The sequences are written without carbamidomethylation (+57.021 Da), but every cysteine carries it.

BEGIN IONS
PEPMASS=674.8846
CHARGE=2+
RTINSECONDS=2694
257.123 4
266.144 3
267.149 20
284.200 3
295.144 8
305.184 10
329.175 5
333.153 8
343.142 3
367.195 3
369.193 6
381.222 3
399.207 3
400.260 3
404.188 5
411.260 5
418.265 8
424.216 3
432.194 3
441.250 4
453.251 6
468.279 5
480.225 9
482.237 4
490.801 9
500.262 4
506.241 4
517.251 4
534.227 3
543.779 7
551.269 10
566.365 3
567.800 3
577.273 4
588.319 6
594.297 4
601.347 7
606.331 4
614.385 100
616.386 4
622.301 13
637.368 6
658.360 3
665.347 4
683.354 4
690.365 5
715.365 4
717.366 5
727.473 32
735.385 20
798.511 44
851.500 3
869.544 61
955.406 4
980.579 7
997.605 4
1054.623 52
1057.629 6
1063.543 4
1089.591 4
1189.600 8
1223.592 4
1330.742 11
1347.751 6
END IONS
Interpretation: FFGQAAIPVITGK
Confidence: low
Other candidates: FFGQAALPVITGK, low
Annotation, taking the likeliest candidate: {"614.385": "y6", "869.544": "y9", "1054.623": "y11", "798.511": "y8", "727.473": "y7", "735.385": "b7", "267.149": "a2", "622.301": "b6", "305.184": "y3", "551.269": "b5", "490.801": "y10-NH3++", "480.225": "b4", "295.144": "b2", "418.265": "y4", "601.347": "y12++", "980.579": "y10-NH3", "468.279": "internal PVITG", "411.260": "internal PVIT", "717.366": "b7-H2O", "997.605": "y10", "257.123": "internal GQA", "534.227": "b5-NH3", "400.260": "y4-H2O"}

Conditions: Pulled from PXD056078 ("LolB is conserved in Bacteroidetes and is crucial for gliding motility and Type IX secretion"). The sample analysed here came from Flavobacterium johnsoniae. Digest: trypsin. Instrument = timsTOF Pro.